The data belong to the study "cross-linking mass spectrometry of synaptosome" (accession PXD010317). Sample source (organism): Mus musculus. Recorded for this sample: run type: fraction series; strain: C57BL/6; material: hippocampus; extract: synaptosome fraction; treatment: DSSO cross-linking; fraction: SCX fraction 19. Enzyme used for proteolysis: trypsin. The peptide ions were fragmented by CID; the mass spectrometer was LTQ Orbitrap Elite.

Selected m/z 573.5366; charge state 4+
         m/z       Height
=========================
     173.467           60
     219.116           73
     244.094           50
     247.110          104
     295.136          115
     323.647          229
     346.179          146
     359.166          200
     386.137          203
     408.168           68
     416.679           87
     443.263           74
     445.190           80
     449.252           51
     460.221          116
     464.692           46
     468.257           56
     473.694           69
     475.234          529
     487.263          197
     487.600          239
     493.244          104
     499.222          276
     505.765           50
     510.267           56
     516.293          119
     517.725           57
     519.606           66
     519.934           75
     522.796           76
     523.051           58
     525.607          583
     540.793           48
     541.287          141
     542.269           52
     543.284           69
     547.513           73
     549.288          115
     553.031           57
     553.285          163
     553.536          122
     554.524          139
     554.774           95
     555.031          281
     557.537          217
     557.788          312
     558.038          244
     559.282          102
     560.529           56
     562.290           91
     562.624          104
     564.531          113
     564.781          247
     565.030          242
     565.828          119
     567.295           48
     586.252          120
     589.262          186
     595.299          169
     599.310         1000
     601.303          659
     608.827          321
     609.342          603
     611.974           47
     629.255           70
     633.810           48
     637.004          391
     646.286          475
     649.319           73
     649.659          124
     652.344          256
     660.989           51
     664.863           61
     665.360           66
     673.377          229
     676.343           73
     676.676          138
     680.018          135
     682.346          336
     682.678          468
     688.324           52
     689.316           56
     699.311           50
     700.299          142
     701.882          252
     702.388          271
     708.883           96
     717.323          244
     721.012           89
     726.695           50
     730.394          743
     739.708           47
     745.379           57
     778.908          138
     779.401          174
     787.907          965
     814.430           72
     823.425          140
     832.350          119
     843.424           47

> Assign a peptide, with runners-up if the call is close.
M[+15.9949]VVNEGADGGQSVYHIHLHVL (near certain)

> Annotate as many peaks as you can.
a2 = 219.116, int GAD = 244.094, b2 = 247.110, b3 = 346.179, y11+++ = 449.252, b4 = 460.221, y12+++ = 468.257, y13+++ = 487.263, y13+++ M+1 = 487.600, y8++ = 516.293, y14+++ = 525.607, y15+++ = 549.288, precursor-CH4SO++++ = 557.537, precursor-CH4SO++++ M+1 = 557.788, precursor-CH4SO++++ M+2 = 558.038, y9++ = 565.828, b5 = 589.262, y10++ = 609.342, b6-NH3 = 629.255, b6 = 646.286, y18+++ = 649.319, y18+++ M+1 = 649.659, y11-NH3++ = 664.863, y11-NH3++ M+1 = 665.360, y11++ = 673.377, y19+++ = 682.346, y19+++ M+1 = 682.678, b7-H2O = 699.311, b7-NH3 = 700.299, y12++ = 701.882, y12++ M+1 = 702.388, b7 = 717.323, y13++ = 730.394, y14-H2O++ = 778.908, y14-NH3++ = 779.401, y14++ = 787.907, y15++ = 823.425, b8 = 832.350, y16-NH3++ = 843.424

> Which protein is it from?
Adenosine 5'-monophosphoramidase HINT1 (Hint1, P70349), residues 96 to 116.